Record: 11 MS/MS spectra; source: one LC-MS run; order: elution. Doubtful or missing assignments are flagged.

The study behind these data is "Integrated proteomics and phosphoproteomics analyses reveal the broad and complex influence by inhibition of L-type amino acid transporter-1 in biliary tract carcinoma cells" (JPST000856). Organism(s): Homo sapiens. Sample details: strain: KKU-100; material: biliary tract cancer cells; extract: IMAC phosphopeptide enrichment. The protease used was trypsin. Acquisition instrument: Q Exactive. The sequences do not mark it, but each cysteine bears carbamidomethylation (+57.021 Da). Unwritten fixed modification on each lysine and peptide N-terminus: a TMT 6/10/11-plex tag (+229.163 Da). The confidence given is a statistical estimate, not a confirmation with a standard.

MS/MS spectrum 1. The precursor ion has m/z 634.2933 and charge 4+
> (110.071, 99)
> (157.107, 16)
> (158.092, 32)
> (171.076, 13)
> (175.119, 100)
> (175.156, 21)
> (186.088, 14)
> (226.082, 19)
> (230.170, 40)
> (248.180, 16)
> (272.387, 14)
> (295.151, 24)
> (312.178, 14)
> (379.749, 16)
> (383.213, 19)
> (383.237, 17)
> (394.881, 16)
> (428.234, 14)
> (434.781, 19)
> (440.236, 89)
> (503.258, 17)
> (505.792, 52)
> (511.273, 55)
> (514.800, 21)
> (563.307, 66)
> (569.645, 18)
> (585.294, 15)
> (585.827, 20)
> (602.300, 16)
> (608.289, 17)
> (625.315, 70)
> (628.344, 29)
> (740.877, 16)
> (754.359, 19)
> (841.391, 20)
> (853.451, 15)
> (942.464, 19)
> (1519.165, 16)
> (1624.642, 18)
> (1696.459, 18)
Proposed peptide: GNKHDDGTQS[Phospho]DSENAGAHR
ID confidence: medium
Close rivals: GNKHDDGT[Phospho]QSDSENAGAHR (very low)
Same sequence; the site is what is uncertain.
Matched peaks (best match):
imm. H: 110.071
y(1)-H2O: 157.107
y(1)-NH3: 158.092
y(1): 175.119
internal NA: 186.088
cleaved tag: 230.170
y(2)-NH3: 295.151
y(2): 312.178
b(3)^2: 379.749
y(3): 383.213
b(7)^3: 394.881
y(4): 440.236
b(5)^2: 505.792
y(5): 511.273
b(6)^2: 563.307
y(6)-NH3: 608.289
y(6): 625.315
b(10)-H3PO4^2: 740.877
y(7): 754.359
y(8): 841.391

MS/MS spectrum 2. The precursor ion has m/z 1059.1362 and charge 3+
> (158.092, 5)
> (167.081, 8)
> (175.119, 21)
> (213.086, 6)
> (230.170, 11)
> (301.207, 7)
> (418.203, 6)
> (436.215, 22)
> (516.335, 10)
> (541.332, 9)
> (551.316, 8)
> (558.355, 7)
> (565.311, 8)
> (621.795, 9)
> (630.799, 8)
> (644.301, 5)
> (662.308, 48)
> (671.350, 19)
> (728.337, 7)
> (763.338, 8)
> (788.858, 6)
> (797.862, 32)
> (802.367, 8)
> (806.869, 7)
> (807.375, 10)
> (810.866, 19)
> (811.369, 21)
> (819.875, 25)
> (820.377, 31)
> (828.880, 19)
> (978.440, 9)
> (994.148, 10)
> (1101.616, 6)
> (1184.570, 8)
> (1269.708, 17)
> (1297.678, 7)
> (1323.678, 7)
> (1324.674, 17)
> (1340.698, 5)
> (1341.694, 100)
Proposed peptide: ATRPASTSQPDPS[Phospho]PDRSANTS[Phospho]PESSSR
ID confidence: medium
Close rivals: ATRPASTSQPDPS[Phospho]PDRS[Phospho]ANTSPESSSR (very low)
Same sequence; the site is what is uncertain.
Matched peaks (best match):
y(1)-NH3: 158.092
y(1): 175.119
internal PD: 213.086
cleaved tag: 230.170
b(1): 301.207
y(4)-H2O: 418.203
y(4): 436.215
b(3)-NH3: 541.332
b(3): 558.355
b(9)^2: 565.311
y(12)-H3PO4^2: 630.799
y(6)-H2O: 644.301
y(6): 662.308
b(11)^2: 671.350
b(11)-H2O: 1323.678
b(11)-NH3: 1324.674
b(11): 1341.694

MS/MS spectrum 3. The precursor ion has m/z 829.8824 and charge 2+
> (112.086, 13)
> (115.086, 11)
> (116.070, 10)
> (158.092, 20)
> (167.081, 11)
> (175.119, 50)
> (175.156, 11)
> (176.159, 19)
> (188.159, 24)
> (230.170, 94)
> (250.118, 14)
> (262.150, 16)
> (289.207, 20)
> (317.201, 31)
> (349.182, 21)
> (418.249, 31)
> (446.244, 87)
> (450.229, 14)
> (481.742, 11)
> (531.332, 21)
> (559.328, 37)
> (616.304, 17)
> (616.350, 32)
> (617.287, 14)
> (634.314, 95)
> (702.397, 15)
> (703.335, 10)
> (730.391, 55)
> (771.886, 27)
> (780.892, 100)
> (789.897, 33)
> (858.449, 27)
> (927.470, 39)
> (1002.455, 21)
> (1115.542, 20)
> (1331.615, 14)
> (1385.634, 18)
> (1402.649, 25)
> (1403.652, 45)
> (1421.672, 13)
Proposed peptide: SELGNQS[Phospho]PSTSSR
ID confidence: high
Matched peaks:
imm. R-NH3: 112.086
y(1)-NH3: 158.092
y(1): 175.119
cleaved tag: 230.170
y(2): 262.150
a(1): 289.207
b(1): 317.201
y(3): 349.182
a(2): 418.249
b(2): 446.244
y(4): 450.229
a(3): 531.332
b(3): 559.328
y(6)-H2O: 616.304
b(4): 616.350
y(6)-NH3: 617.287
y(6): 634.314
a(5): 702.397
y(7)-H3PO4: 703.335
b(5): 730.391
p-H3PO4^2: 780.892
b(6): 858.449
b(7)-H3PO4: 927.470
y(10)-H3PO4: 1002.455
y(11)-H3PO4: 1115.542

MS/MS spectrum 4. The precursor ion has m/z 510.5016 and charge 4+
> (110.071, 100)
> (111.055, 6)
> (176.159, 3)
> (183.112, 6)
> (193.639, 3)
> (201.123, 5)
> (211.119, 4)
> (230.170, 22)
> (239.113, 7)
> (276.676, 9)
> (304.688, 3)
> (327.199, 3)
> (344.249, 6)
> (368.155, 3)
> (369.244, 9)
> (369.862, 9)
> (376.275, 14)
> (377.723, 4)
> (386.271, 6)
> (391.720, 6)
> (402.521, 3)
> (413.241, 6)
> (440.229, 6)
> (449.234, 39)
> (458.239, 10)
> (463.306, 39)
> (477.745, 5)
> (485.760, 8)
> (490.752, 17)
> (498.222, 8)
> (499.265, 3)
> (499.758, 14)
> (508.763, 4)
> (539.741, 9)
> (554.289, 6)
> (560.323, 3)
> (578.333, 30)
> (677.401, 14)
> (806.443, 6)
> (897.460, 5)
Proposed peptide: RPS[Phospho]TEDTHEVDSK
ID confidence: fairly high
Close rivals: RPST[Phospho]EDTHEVDSK (very low)
Same sequence; the site is what is uncertain.
Matched peaks (best match):
imm. H: 110.071
b(1)^2: 193.639
internal TH-CO: 211.119
cleaved tag: 230.170
internal TH: 239.113
b(3)-H3PO4^2: 276.676
b(4)-H3PO4^2: 327.199
internal THE: 368.155
y(1): 376.275
b(1): 386.271
b(5)-H3PO4^2: 391.720
b(6)-H3PO4^2: 449.234
y(2): 463.306
b(6)^2: 498.222
b(7)-H3PO4^2: 499.758
b(7)-H2O^2: 539.741
y(3)-H2O: 560.323
y(3): 578.333
y(4): 677.401
y(5): 806.443
b(6)-H3PO4: 897.460

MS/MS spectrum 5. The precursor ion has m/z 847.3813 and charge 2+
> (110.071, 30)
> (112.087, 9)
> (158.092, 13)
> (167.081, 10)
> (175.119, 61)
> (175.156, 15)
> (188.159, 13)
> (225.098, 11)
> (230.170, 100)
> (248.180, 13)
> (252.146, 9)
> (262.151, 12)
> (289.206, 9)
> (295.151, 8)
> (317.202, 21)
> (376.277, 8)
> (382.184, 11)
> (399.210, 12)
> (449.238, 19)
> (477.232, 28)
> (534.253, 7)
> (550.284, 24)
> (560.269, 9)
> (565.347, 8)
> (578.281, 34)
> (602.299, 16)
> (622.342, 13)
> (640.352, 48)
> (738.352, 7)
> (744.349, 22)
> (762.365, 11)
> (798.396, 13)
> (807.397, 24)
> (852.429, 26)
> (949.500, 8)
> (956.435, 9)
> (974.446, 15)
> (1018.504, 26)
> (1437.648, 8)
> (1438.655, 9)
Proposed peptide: SCTPS[Phospho]PDQISHR
ID confidence: high
Matched peaks:
imm. H: 110.071
imm. R-NH3: 112.087
y(1)-NH3: 158.092
y(1): 175.119
internal SH: 225.098
cleaved tag: 230.170
a(1): 289.206
y(2)-NH3: 295.151
b(1): 317.202
y(3)-NH3: 382.184
y(3): 399.210
a(2): 449.238
b(2): 477.232
a(3): 550.284
b(3)-H2O: 560.269
b(3): 578.281
y(5)-H2O: 622.342
y(5): 640.352
y(6)-NH3: 738.352
b(5)-H3PO4: 744.349
p-H3PO4^2: 798.396
y(7): 852.429
b(7)-H3PO4: 956.435
y(9)-H3PO4: 1018.504

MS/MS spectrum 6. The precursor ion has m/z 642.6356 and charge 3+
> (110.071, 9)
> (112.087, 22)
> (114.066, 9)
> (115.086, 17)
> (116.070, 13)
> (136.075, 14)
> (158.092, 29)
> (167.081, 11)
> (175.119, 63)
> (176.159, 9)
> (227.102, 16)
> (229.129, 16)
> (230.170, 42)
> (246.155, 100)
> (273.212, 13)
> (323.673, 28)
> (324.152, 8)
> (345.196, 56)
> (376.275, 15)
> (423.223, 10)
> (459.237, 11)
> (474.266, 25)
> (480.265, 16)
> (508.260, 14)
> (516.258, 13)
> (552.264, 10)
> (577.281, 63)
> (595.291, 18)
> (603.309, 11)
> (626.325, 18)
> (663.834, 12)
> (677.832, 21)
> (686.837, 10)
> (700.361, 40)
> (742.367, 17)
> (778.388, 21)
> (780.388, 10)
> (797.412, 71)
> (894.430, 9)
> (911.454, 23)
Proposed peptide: DYS[Phospho]PSRNPPEVEAR
ID confidence: fairly high
Close rivals: DYSPS[Phospho]RNPPEVEAR (very low)
Same sequence; the site is what is uncertain.
Matched peaks (best match):
imm. R-NH3: 112.087
imm. Y: 136.075
y(1)-NH3: 158.092
y(1): 175.119
internal PE: 227.102
y(2)-NH3: 229.129
cleaved tag: 230.170
y(2): 246.155
internal PPE: 324.152
b(1): 345.196
internal PPEV: 423.223
b(6)-H3PO4^2: 459.237
y(4): 474.266
a(2): 480.265
b(2): 508.260
b(7)-H3PO4^2: 516.258
internal PPEVE: 552.264
b(3)-H3PO4: 577.281
y(5): 603.309
y(11)^2: 626.325
b(10)-H3PO4^2: 677.832
y(6): 700.361
y(13)-H3PO4^2: 742.367
y(7)-NH3: 780.388
y(7): 797.412
y(8)-NH3: 894.430
y(8): 911.454

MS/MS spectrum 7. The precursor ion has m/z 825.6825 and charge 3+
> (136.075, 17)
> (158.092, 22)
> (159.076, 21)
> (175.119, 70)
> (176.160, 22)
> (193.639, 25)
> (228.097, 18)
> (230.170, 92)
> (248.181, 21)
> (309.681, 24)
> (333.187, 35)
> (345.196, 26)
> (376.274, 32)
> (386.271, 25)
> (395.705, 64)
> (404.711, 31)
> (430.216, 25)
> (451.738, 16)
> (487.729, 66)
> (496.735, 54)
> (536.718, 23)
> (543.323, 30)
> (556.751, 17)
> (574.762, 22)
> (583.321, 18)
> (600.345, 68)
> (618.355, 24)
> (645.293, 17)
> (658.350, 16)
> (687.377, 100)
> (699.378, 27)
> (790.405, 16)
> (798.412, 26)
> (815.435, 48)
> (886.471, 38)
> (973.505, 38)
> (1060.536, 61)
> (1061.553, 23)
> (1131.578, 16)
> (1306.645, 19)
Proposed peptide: RYS[Phospho]GDSDSS[Phospho]ASSAQSGPLGTR
ID confidence: low
Close rivals: RYS[Phospho]GDS[Phospho]DSSASSAQSGPLGTR (very low); RYS[Phospho]GDSDS[Phospho]SASSAQSGPLGTR (very low)
Same sequence; the site is what is uncertain.
Matched peaks (best match):
imm. Y: 136.075
y(1)-NH3: 158.092
internal AS: 159.076
y(1): 175.119
b(1)^2: 193.639
cleaved tag: 230.170
b(3)-H3PO4^2: 309.681
y(3): 333.187
b(1): 386.271
b(5)-H3PO4^2: 395.705
b(7)-H3PO4^2: 496.735
b(7)-H2O^2: 536.718
y(5): 543.323
y(6)-NH3: 583.321
y(6): 600.345
b(3)-H3PO4: 618.355
y(7): 687.377
b(5)-H3PO4: 790.405
y(8)-NH3: 798.412
y(8): 815.435
y(9): 886.471
y(10): 973.505
y(11): 1060.536
y(12): 1131.578

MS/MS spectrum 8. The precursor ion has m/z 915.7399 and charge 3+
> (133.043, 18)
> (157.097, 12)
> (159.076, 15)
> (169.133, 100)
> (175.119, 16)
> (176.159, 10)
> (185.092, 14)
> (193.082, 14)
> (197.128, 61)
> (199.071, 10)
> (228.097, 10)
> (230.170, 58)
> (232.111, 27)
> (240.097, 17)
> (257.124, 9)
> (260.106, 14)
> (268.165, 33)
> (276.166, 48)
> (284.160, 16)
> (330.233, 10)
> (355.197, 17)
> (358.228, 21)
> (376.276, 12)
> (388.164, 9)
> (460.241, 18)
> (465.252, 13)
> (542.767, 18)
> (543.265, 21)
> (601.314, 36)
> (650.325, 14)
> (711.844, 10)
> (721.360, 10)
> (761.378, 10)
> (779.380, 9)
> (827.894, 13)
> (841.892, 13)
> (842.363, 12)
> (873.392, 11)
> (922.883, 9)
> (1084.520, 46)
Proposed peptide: QGADREES[Phospho]PM[Oxidation]TGVCVQQSPVASS
ID confidence: fairly high
Matched peaks:
imm. C(cam): 133.043
y(2): 193.082
cleaved tag: 230.170
internal PVA: 268.165
internal SPV: 284.160
a(1): 330.233
internal SPVA: 355.197
b(1): 358.228
internal CVQ: 388.164
y(5): 460.241
b(8)-H3PO4^2: 542.767
b(8)-H3PO4^2+i: 543.265
b(4): 601.314
b(13)^2: 842.363
b(14)-H3PO4^2: 873.392
b(8)-H3PO4: 1084.520

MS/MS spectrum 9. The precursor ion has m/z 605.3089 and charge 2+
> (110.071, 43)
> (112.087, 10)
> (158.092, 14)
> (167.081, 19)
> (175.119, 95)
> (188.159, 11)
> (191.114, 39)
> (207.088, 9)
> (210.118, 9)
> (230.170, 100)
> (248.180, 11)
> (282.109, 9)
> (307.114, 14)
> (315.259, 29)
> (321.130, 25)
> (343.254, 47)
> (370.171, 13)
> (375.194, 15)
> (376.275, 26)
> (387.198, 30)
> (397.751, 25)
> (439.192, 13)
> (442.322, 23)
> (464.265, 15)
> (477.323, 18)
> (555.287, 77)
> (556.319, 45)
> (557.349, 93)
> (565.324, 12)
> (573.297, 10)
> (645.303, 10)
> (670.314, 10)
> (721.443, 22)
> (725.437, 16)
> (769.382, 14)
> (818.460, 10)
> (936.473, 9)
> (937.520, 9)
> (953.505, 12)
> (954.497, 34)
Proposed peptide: LVDVS[Phospho]PDR
ID confidence: high
Matched peaks:
imm. R-NH3: 112.087
y(1)-NH3: 158.092
y(1): 175.119
cleaved tag: 230.170
a(1): 315.259
b(1): 343.254
y(3)-NH3: 370.171
y(3): 387.198
b(2): 442.322
y(5)-H3PO4: 555.287
p-H3PO4^2: 556.319
b(3): 557.349
y(6)-H3PO4: 670.314
b(5)-H3PO4: 725.437
y(7)-H3PO4: 769.382
b(7)-H3PO4: 937.520

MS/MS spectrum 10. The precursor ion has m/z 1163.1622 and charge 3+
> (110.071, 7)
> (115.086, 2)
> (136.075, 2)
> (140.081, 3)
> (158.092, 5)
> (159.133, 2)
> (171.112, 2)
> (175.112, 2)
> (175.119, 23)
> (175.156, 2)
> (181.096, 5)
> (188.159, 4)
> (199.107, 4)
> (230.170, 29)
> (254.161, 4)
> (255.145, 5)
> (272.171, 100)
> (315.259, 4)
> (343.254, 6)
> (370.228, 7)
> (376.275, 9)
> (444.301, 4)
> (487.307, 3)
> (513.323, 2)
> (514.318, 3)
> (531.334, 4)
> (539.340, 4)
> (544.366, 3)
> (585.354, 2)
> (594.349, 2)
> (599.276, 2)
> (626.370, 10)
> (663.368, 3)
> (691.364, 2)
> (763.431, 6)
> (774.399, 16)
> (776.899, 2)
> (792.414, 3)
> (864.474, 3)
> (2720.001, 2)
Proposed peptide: LTSCTPGLEDEKEAS[Phospho]ENET[Phospho]DM[Oxidation]EDPR
ID confidence: low
Close rivals: LTSCT[Phospho]PGLEDEKEAS[Phospho]ENETDM[Oxidation]EDPR (very low); LTSCT[Phospho]PGLEDEKEASENET[Phospho]DM[Oxidation]EDPR (very low)
Same sequence; the site is what is uncertain.
Matched peaks (best match):
y(1)-NH3: 158.092
internal GL: 171.112
y(1): 175.119
internal TP-H2O: 181.096
internal TP: 199.107
cleaved tag: 230.170
y(2)-H2O: 254.161
y(2)-NH3: 255.145
y(2): 272.171
a(1): 315.259
b(1): 343.254
b(2): 444.301
internal EK: 487.307
b(3)-H2O: 513.323
b(3): 531.334
y(5)-CH4SO: 599.276
a(4): 663.368
b(4): 691.364
b(5)-H2O: 774.399
b(5): 792.414

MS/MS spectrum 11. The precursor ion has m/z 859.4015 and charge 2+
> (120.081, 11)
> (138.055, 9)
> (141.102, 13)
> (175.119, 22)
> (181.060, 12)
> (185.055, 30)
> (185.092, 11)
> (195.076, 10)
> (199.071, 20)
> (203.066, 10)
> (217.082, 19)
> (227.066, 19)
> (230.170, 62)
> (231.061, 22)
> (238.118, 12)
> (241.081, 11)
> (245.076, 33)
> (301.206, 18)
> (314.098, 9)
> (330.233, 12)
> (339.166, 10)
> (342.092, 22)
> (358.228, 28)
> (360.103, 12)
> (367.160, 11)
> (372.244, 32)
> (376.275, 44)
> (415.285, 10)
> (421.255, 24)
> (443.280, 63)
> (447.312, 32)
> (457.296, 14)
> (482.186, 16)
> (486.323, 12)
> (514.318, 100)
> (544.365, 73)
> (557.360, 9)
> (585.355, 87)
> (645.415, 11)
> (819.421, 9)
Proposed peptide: QVS[Phospho]SVNEEDFVR
ID confidence: low
Close rivals: QVSS[Phospho]VNEEDFVR (very low)
Same sequence; the site is what is uncertain.
Matched peaks (best match):
imm. F: 120.081
y(1): 175.119
cleaved tag: 230.170
a(1): 330.233
b(1): 358.228
y(3): 421.255
b(2): 457.296